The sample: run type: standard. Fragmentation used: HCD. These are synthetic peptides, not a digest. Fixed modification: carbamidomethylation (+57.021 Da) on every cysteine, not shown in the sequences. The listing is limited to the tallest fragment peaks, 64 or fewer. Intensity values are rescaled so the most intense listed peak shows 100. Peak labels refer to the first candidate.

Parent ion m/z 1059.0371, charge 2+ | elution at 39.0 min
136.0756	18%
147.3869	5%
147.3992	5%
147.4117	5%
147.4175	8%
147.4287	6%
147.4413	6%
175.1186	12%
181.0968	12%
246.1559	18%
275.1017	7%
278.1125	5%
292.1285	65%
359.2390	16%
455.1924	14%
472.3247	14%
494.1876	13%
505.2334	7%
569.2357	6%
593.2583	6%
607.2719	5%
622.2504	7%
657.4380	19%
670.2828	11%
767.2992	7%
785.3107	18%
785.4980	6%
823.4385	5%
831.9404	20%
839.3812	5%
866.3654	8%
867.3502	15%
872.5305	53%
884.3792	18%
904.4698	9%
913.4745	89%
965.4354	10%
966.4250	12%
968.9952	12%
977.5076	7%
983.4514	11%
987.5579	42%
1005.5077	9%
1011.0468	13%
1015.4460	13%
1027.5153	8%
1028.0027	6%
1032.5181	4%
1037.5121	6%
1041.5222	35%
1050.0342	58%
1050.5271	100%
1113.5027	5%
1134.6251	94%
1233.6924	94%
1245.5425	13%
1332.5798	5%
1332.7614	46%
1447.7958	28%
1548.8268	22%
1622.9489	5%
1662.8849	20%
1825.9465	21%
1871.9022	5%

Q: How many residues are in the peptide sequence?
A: Residue count: 18.

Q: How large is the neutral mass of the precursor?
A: Applying (m/z − 1.00728) × 2 yields 2116.060 Da.

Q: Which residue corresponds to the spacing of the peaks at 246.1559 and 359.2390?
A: The peaks are 113.0831 apart, matching leucine or isoleucine (L/I) with residue mass 113.0841.

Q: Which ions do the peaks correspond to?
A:
- 175.12: y(1)+ +R
- 246.16: y(2)+ +A
- 359.24: y(3)+ +L
- 472.32: y(4)+ +L
- 657.44: y(6)+ +GK
- 785.50: y(7)+ +Q
- 872.53: y(8)+ +S
- 987.56: y(9)+ +D
- 1134.63: y(10)+ +F
- 1233.69: y(11)+ +V
- 1332.76: y(12)+ +V
- 1447.80: y(13)+ +D
- 1548.83: y(14)+ +T
- 1662.88: y(15)+ +N
- 831.94: y(15)++
- 1825.95: y(16)+ +Y
- 913.47: y(16)++
- 977.51: y(17)++ +Q
- 292.13: b(2)+ +YQ
- 455.19: b(3)+ +Y
- 569.24: b(4)+ +N
- 670.28: b(5)+ +T
- 785.31: b(6)+ +D
- 884.38: b(7)+ +V
- 983.45: b(8)+ +V
- 1245.54: b(10)+ +FD
- 1332.58: b(11)+ +S
- 1871.90: b(16)+
- 823.44: y(15)-NH3++
- 904.47: y(16)-H2O++
- 969.00: y(17)-NH3++
- 275.10: b(2)-NH3+
- 767.30: b(6)-H2O+
- 866.37: b(7)-H2O+
- 867.35: b(7)-NH3+
- 965.44: b(8)-H2O+
- 966.43: b(8)-NH3+
- 1050.03: p-H2O++
- 1050.53: p-NH3++
- 278.11: YN internal
- 494.19: YNTD internal
- 136.08: Imm-Y

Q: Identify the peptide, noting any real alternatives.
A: YQYNTDVVFDSQGKLLAR
Confidence: 99%
Alternatives: none

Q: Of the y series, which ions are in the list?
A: y1, y2, y3, y4, y6, y7, y8, y9, y10, y11, y12, y13, y14, y15, y16 and y17.